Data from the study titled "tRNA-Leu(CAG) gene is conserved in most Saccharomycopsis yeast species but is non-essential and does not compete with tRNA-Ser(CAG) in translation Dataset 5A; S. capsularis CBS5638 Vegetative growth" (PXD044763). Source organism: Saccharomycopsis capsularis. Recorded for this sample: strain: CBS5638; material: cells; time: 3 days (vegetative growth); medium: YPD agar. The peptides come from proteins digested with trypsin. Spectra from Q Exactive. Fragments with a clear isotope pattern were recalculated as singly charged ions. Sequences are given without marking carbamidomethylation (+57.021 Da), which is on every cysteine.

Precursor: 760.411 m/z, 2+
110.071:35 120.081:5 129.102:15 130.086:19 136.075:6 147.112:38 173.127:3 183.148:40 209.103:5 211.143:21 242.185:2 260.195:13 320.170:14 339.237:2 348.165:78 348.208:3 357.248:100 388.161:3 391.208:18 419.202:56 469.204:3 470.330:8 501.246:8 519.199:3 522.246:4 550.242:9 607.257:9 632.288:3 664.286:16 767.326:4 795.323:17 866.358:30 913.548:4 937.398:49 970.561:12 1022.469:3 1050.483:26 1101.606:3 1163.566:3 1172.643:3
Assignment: (pyro)-QVHAMGGMAALIPIK
Reliability: high
Matched intensity: 95%
Cleavages seen: 12 of 14
Protein match: Malate synthase (DASC09_033180, A0AAV5QMI8)
Protein positions: 331-345
Peak assignments: y3 357.248, b3 348.165, b4 419.202, b10 937.398, internal IP-CO 183.148, y1 147.112, immonium H 110.071, b9 866.358, b11 1050.483, internal IP 211.143, y1-NH3 130.086, a4 391.208, b8 795.323, b7 664.286, y1-H2O 129.102, a3 320.170, y2 260.195, y10 970.561, b6 607.257, b5 550.242, y4 470.330, internal HA 209.103, y9 913.548, a8 767.326, a5 522.246, b10^2+ 469.204, y11 1101.606, y12 1172.643, b12 1163.566, y2-H2O 242.185, y3-H2O 339.237